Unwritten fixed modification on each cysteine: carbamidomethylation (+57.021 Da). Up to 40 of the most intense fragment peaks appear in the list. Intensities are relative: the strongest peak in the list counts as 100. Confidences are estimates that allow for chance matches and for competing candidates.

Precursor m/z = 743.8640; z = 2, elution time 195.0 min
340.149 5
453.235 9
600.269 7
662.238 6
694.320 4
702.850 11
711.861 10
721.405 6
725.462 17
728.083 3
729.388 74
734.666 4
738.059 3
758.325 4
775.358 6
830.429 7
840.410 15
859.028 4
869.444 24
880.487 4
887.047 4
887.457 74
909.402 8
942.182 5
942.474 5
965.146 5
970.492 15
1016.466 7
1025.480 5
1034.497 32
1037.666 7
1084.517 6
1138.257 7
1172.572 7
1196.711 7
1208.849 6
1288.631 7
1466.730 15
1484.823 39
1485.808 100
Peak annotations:
- y6, 729.388
- y7 +T, 830.429
- y8 +G, 887.457
- y9 +M[+15.9949], 1034.497
- b3 +[-17.0265]-QVE, 340.149
- b4 +L, 453.235
- b5 +M[+15.9949], 600.269
- y8-H2O, 869.444
- y9-CH4SO, 970.492
- precursor-CH4SO++, 711.861
Assignment: [-17.0265]-QVELM[+15.9949]GTPEQISR (confidence 90%)
Modifications: cyclisation to pyroglutamate on the N-terminus and oxidation on M5 | Chemical formula: C62H103N17O23S | Cleavages seen: 5 of 12 | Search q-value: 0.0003 | Precursor neutral mass: 1485.713 Da | Residues the ladder does not order: Q1-E3, P8-R13

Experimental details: The sample under study is from Physcomitrium patens. Protein cleavage by trypsin. Source instrument: LTQ Orbitrap Velos.